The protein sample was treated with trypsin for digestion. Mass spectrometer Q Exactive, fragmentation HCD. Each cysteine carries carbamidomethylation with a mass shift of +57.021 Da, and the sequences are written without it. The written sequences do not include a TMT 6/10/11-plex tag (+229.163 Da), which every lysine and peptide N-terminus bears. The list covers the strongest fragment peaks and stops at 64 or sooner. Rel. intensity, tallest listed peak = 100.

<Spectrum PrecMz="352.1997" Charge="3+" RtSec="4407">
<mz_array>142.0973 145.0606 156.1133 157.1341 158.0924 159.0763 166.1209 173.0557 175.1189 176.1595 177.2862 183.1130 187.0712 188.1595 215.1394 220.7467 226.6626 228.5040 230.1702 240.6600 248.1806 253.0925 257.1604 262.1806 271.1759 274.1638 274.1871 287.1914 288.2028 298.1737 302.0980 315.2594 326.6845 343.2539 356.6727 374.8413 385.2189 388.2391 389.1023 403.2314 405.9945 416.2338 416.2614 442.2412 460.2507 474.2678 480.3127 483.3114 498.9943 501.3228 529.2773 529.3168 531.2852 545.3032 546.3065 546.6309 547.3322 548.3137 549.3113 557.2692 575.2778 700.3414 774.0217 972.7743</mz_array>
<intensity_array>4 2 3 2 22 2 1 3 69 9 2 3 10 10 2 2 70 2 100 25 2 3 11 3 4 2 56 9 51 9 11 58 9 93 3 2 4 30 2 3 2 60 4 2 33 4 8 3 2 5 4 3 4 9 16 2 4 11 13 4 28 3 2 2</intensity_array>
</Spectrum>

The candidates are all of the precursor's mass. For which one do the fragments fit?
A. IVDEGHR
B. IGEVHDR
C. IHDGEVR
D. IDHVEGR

C = IHDGEVR. Ion matches (b and y): 3 for A, 4 for B, 11 for C and 5 for D.

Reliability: 0.99
Peak annotations:
- 175.1189: y1
- 274.1871: y2
- 403.2314: y3
- 460.2507: y4
- 575.2778: y5
- 356.6727: y6²⁺
- 343.2539: b1
- 480.3127: b2
- 240.6600: b2²⁺
- 298.1737: b3²⁺
- 326.6845: b4²⁺
- 158.0924: y1-NH3
- 257.1604: y2-NH3
- 385.2189: y3-H2O
- 442.2412: y4-H2O
- 557.2692: y5-H2O
- 315.2594: a1
- 145.0606: int. DG-CO
- 159.0763: int. GE-CO
- 173.0557: int. DG
- 187.0712: int. GE
- 253.0925: int. HD
- 302.0980: int. DGE
- 230.1702: whole tag